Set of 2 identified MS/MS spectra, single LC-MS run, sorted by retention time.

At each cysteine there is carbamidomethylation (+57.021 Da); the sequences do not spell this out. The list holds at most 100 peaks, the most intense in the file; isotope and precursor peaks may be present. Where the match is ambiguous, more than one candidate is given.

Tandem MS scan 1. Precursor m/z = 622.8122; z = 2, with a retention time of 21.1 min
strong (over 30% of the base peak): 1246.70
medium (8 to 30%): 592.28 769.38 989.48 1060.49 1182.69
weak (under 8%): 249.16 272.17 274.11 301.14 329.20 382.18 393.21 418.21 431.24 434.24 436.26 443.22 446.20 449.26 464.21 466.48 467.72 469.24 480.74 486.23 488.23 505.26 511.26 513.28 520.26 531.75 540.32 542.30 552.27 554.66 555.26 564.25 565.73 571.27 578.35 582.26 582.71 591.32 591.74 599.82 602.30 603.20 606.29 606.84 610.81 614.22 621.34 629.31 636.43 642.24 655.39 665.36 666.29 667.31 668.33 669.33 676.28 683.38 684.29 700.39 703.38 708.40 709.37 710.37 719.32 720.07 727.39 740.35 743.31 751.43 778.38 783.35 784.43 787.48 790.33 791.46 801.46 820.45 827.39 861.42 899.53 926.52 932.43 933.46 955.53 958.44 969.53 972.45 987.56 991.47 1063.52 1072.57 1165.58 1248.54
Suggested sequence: ALAGYTYQETK
Certainty: very likely
PTMs: none
Calculated mass: 1243.6085 Da
Precursor error: +1.1 ppm
Matched intensity: 10%
Observed mass: 1243.610 Da
Residues the ladder does not order: A1-L2, A3-G4, Q8-K11
Peak labels: 486.23 (y8-H2O++) | 488.23 (y4-NH3) | 505.26 (y4) | 668.33 (y5) | 669.33 (y5 isotope) | 769.38 (y6) | 932.43 (y7) | 1060.49 (y9)

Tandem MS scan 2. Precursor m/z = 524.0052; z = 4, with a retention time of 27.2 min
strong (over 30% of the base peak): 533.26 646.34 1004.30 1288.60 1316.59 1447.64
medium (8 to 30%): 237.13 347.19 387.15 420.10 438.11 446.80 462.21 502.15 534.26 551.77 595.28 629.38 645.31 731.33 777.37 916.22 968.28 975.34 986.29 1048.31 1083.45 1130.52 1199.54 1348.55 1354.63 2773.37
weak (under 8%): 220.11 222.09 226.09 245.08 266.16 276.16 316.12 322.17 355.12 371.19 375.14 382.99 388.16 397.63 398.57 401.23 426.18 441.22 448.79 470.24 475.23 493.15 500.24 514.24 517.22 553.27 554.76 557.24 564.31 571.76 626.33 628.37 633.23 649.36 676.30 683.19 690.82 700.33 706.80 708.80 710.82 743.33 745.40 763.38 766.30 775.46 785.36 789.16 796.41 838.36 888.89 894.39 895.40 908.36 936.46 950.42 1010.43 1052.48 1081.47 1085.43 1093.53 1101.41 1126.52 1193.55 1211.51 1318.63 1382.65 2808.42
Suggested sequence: VHKDSERDYWMIADEAK
Certainty: very likely
PTMs: none
Calculated mass: 2091.9684 Da
Precursor error: +11.1 ppm
Matched intensity: 43%
Taxon: Flavobacterium johnsoniae
Observed mass: 2091.992 Da
Residues the ladder does not order: V1-H2, K3-D8, E15-K17
Peak labels: 237.13 (b2) | 347.19 (y3) | 387.15 (internal ADEA) | 462.21 (y4) | 475.23 (b8-H2O++) | 533.26 (y5) | 534.26 (y5 isotope) | 554.76 (y9-H2O++) | 557.24 (b9-NH3++) | 646.34 (y6) | 690.82 (y11-NH3++) | 777.37 (y7) | 950.42 (b8-NH3) | 1126.52 (y9) | 1130.52 (b9) | 1288.60 (a10) | 1316.59 (b10) | 1447.64 (b11)

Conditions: Sample species: Flavobacterium johnsoniae. enzyme=trypsin. MS used: timsTOF Pro.